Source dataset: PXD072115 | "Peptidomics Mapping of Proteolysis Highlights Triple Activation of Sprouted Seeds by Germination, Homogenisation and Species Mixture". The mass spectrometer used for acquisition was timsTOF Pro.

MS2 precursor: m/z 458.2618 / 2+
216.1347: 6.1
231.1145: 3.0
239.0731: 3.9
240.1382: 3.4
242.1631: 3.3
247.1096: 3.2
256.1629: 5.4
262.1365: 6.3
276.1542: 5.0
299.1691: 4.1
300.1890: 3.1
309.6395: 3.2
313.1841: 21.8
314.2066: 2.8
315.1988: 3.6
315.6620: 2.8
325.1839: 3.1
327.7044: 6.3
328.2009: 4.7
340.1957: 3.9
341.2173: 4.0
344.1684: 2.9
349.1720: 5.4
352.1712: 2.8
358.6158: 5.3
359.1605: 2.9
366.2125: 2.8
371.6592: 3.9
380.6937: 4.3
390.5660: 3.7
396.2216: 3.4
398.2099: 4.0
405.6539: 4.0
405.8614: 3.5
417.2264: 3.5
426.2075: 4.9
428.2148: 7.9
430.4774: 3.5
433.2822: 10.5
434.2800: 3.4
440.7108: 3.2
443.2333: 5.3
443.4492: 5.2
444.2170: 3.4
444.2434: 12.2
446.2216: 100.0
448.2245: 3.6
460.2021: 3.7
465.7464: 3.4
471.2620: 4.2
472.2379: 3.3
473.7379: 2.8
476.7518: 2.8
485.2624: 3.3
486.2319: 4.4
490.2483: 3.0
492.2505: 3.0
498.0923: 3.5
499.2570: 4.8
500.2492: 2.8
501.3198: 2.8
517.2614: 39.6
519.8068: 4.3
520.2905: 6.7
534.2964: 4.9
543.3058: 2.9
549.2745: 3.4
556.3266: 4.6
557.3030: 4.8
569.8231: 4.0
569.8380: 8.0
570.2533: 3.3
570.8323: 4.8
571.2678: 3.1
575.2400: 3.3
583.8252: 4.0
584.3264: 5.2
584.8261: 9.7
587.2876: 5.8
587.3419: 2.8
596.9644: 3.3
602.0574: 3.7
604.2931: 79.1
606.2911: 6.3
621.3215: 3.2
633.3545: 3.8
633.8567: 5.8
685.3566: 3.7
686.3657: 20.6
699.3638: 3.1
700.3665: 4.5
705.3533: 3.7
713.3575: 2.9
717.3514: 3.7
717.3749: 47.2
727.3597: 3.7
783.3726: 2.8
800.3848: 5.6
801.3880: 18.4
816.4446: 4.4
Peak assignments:
- 262.1365: y2+ +KD
- 349.1720: y3+ +S
- 446.2216: y4+ +P
- 517.2614: y5+ +A
- 604.2931: y6+ +S
- 717.3749: y7+ +I
- 816.4446: y8+ +V
- 428.2148: y4-H2O+
- 499.2570: y5-H2O+
- 699.3638: y7-H2O+
- 216.1347: SK internal
- 300.1890: VIS internal
- 313.1841: PSK internal
Call: VVISAPSKD (99%)
PTMs: none | Chemical formula: C40H70N10O14 | Calculated monoisotopic mass: 914.5073 Da | Matched intensity: 46% | Cleavages seen: 7 of 8 | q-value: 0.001